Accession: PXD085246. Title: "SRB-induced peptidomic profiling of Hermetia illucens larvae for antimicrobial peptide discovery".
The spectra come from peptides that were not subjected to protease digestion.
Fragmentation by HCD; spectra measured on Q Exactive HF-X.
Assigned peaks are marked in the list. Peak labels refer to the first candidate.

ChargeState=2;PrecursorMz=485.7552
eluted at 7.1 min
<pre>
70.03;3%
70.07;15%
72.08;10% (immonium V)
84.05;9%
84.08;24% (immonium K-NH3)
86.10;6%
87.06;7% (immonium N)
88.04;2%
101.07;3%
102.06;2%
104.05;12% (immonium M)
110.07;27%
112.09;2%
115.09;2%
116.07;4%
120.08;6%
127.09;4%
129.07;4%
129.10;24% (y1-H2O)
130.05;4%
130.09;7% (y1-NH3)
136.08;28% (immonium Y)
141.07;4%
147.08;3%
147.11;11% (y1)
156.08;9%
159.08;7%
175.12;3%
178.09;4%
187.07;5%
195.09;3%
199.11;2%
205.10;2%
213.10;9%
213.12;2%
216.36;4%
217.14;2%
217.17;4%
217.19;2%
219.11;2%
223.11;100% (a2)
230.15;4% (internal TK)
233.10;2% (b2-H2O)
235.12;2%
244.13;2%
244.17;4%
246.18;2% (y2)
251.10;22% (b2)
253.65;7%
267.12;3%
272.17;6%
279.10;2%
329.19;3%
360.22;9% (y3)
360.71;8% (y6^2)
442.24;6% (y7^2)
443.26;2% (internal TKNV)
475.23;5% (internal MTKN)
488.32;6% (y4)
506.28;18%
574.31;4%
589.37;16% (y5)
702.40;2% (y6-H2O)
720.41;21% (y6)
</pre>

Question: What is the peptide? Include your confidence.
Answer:
- SYMTKNVK 0.99

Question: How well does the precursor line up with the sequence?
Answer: The calculated m/z comes out at 485.7550, for an error of +0.5 ppm.

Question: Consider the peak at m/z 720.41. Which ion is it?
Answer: Ion y6 is the peak at m/z 720.41: the last 6 residues (MTKNVK), charge 1+.

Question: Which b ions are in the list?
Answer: b2.